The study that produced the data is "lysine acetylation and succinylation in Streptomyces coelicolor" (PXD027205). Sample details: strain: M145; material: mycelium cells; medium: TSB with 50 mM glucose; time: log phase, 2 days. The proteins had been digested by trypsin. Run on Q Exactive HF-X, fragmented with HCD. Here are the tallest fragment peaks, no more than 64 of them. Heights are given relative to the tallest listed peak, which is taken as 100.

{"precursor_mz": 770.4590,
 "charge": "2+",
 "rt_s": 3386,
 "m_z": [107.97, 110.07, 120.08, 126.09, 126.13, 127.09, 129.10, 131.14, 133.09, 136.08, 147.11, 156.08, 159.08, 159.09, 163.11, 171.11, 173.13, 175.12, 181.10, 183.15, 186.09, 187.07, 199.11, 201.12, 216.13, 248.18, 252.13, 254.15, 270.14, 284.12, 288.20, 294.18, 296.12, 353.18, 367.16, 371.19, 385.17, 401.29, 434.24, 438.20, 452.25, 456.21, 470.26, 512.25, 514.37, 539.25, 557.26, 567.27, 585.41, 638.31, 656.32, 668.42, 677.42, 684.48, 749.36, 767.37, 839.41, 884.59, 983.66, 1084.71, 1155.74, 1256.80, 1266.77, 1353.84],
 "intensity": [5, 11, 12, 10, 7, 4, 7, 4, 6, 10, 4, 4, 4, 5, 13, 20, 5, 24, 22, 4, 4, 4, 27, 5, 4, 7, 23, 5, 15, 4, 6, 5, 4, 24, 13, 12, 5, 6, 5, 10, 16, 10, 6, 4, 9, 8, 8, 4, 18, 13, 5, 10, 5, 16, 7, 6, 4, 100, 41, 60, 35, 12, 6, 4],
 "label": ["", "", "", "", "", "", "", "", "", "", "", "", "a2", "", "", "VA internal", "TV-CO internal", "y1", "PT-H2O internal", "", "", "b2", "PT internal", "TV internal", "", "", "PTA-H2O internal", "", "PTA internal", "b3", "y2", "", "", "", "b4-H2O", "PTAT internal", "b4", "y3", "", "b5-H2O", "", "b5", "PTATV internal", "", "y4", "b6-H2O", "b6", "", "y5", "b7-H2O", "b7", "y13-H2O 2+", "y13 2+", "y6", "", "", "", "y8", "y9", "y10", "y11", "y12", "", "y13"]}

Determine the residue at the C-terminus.
The residue is arginine (R).

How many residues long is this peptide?
It contains 15 residues.

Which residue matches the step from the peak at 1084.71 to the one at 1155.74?
A gap of 71.03 fits alanine (A), residue mass 71.04.

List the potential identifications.
ADPTATVLSVALLLR - 0.99